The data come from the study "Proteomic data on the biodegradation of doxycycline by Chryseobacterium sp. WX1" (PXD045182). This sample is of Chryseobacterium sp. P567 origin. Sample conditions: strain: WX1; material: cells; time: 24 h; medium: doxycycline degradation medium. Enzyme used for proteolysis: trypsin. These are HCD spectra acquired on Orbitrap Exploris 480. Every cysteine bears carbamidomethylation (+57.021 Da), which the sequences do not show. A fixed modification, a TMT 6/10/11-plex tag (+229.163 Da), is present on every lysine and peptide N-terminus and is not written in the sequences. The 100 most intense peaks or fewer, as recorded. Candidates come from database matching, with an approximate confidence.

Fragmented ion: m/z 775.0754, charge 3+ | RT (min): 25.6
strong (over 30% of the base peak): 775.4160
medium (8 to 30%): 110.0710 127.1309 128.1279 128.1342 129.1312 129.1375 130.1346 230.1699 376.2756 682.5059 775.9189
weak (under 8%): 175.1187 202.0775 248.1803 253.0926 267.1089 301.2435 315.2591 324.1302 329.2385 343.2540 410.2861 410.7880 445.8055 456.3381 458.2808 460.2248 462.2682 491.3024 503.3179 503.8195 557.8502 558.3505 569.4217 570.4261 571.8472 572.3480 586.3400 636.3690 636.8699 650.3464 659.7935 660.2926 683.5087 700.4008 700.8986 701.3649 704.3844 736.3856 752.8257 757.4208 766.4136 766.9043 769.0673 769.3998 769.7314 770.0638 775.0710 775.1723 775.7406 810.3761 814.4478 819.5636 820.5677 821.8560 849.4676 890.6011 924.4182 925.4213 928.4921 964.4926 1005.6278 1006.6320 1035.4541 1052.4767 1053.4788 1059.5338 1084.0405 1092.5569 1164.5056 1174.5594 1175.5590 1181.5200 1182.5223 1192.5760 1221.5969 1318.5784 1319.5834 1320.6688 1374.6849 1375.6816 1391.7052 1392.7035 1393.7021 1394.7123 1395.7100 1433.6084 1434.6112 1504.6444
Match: LLILHADHEQNCSTSTVR
Conf.: secure, 99%
Modifications: only the fixed ones
Precursor mass error: +3.9 ppm
Matched intensity: 51%
Backbone bonds with an ion: 14 of 17
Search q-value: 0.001
Interpreted peaks: 110.0710: immonium H, 129.1312: reporter ion, 127.1309: reporter ion, 130.1346: reporter ion, 129.1375: reporter ion, 128.1279: reporter ion, 128.1342: reporter ion, 230.1699: whole tag, 682.5059: b4, 569.4217: b3, 775.0710: precursor+++, 503.3179: b7++, 1052.4767: y9, 1181.5200: y10, 769.7314: precursor-NH3+++ M+1, 1005.6278: b7, 175.1187: y1, 456.3381: b2, 769.3998: precursor-NH3+++, 924.4182: y8, 636.3690: b9++, 683.5087: b4 M+1, 571.8472: b8++, 1182.5223: y10 M+1, 1053.4788: y9 M+1, 659.7935: y11++, 503.8195: b7++ M+1, 819.5636: b5, 810.3761: y7, 636.8699: b9++ M+1, 1318.5784: y11, 343.2540: b1, 1006.6320: b7 M+1, 1035.4541: y9-NH3, 925.4213: y8 M+1, 570.4261: b3 M+1, 410.2861: b5++, 769.0673: precursor-H2O+++, 660.2926: y11++ M+1, 1319.5834: y11 M+1, 324.1302: internal HAD, 890.6011: b6, 700.4008: b10++, 650.3464: y6, 572.3480: b8++ M+1, 700.8986: b10++ M+1, 253.0926: internal DH, 1433.6084: y12, 757.4208: b11++, 1434.6112: y12 M+1, 770.0638: precursor-NH3+++ M+2, 752.8257: y13++, 1504.6444: y13, 315.2591: a1, 445.8055: b6++, 462.2682: y4, 410.7880: b5++ M+1, 820.5677: b5 M+1, 267.1089: internal HE